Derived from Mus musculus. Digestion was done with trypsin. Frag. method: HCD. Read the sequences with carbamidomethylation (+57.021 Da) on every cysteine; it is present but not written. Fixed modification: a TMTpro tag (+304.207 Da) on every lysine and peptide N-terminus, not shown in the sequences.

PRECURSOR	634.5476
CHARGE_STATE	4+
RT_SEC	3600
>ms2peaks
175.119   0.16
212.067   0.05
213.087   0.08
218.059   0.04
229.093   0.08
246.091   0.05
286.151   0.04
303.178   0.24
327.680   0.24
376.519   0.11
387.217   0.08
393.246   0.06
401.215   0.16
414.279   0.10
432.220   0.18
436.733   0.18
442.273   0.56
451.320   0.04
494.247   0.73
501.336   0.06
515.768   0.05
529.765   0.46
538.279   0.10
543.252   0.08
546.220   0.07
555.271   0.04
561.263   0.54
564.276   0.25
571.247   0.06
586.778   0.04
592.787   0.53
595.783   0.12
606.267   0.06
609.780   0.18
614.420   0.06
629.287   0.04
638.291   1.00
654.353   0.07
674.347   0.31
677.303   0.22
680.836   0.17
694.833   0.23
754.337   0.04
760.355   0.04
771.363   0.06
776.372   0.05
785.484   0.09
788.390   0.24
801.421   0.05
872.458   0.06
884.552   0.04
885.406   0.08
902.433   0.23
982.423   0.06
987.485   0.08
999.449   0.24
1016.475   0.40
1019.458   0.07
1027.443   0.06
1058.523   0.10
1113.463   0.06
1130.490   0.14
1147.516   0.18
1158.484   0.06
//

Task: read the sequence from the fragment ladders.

The precursor ion at m/z 634.5476 carries charge 4+, so its neutral mass is 2534.161 Da.

Start at 19.018 (water plus a proton) and follow the y series from the C-terminus:
y1 175.119: +156.101 = R
y2 303.178: +128.059 = Q
y3 432.220: +129.042 = E
y4 561.263: +129.043 = E
y5 674.347: +113.084 = L/I
y6 788.390: +114.043 = N
y7 902.433: +114.043 = N
y8 1016.475: +114.042 = N
y9 1147.516: +131.041 = M
From the end of the y ladder to the whole peptide (MH+): 1387.65 = a gap (residues unknown)

Starting from a proton (1.007), the b series reads from the N-terminus:
b1 442.273: +441.266 = H with the terminal +304.21
b3 654.353: +212.080 = a mass that would fit D + P
b4 801.421: +147.068 = F
b5 872.458: +71.037 = A
b6 987.485: +115.027 = D
b7 1058.523: +71.038 = A

From b 1058.523, y 1147.516 and the neutral mass: 330.14 = a gap (residues unknown)

The steps fix H<212.080>FADA<330.14>MNNNLEEQR, where a mass stands for residues that they leave open. Any L could be I.

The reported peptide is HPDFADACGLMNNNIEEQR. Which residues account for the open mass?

PD weighs 212.080, for the gap of 212.080.
C[+57.0215]GL weighs 330.136, for the gap of 330.14.
Whole peptide: calculated 2534.160 Da, measured 2534.161.

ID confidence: confident
Peak labels: 638.291 is b9 2+ | 494.247 is b6 2+ | 442.273 is b1 | 561.263 is y4 | 529.765 is b7 2+ | 1016.475 is y8 | 674.347 is y5 | 788.390 is y6 | 303.178 is y2 | 327.680 is b3 2+ | 999.449 is y8-NH3 | 694.833 is b10 2+ | 902.433 is y7 | 432.220 is y3 | 1147.516 is y9 | 436.733 is b5 2+ | 609.780 is b8 2+ | 175.119 is y1 | 401.215 is b4 2+ | 1130.490 is y9-NH3 | 1058.523 is b7 | 414.279 is a1 | 229.093 is internal-NN | 885.406 is y7-NH3 | 987.485 is b6 | 213.087 is internal-PD | 543.252 is y4-H2O | 654.353 is b3 | 546.220 is internal-PDFAD | 771.363 is y6-NH3 | 872.458 is b5 | 246.091 is internal-MN | 801.421 is b4 | 286.151 is y2-NH3 | 629.287 is b9-H2O 2+ | 760.355 is b11 2+ | 218.059 is internal-CG